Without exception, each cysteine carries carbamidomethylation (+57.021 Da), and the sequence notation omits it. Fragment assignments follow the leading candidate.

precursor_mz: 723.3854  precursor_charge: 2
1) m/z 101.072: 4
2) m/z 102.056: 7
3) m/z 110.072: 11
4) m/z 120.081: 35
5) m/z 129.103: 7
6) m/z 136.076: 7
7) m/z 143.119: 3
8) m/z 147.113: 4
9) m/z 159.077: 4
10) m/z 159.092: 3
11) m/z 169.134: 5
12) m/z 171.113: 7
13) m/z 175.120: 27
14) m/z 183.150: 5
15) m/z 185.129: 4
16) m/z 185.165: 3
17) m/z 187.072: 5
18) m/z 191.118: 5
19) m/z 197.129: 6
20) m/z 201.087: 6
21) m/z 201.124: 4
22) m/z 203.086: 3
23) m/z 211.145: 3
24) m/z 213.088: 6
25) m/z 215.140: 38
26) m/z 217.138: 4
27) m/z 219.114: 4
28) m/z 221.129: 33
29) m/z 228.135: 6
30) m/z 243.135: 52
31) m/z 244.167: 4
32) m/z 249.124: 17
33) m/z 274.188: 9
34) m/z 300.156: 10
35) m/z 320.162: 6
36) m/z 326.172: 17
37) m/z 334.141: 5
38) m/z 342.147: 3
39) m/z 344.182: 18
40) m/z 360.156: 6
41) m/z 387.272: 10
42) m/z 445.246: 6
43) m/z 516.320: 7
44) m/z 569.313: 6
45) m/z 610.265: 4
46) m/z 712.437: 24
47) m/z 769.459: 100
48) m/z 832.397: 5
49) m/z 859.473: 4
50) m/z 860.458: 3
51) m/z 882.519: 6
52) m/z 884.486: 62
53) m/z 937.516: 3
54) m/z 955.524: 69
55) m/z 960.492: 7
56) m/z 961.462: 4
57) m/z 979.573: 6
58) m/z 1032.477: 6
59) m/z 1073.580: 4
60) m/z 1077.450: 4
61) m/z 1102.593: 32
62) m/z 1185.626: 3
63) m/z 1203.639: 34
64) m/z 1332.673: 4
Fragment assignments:
- 175.120: y1 +R
- 274.188: y2 +V
- 387.272: y3 +L
- 516.320: y4 +E
- 712.437: y6 +PV
- 769.459: y7 +G
- 884.486: y8 +D
- 955.524: y9 +A
- 1102.593: y10 +F
- 1203.639: y11 +T
- 1332.673: y12 +E
- 243.135: b2 +LE
- 344.182: b3 +T
- 937.516: y9-H2O
- 1185.626: y11-H2O
- 326.172: b3-H2O
- 215.140: a2
- 159.077: int(AD-CO)
- 169.134: int(PV-CO)
- 187.072: int(AD)
- 191.118: int(FA-CO)
- 197.129: int(PV)
- 219.114: int(FA)
- 221.129: int(TF-CO)
- 249.124: int(TF)
- 320.162: int(TFA)
- 334.141: int(FAD)
- 102.056: immonium E
- 120.081: immonium F
Plausible peptides: {"LETFADGPVELVR": "99%"}
Modified residues: none
Explained intensity: 78%
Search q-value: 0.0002
Residues whose order the peaks leave open: P8-V9

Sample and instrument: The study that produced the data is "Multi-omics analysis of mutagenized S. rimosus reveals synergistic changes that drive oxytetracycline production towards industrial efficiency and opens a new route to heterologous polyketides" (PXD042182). Sample species: Streptomyces rimosus subsp. rimosus. Recorded for this sample: material: cells. Digested with trypsin. MS instrument: Q Exactive HF. Fragment m/z values are singly charged equivalents where a charge could be assigned, and as recorded otherwise.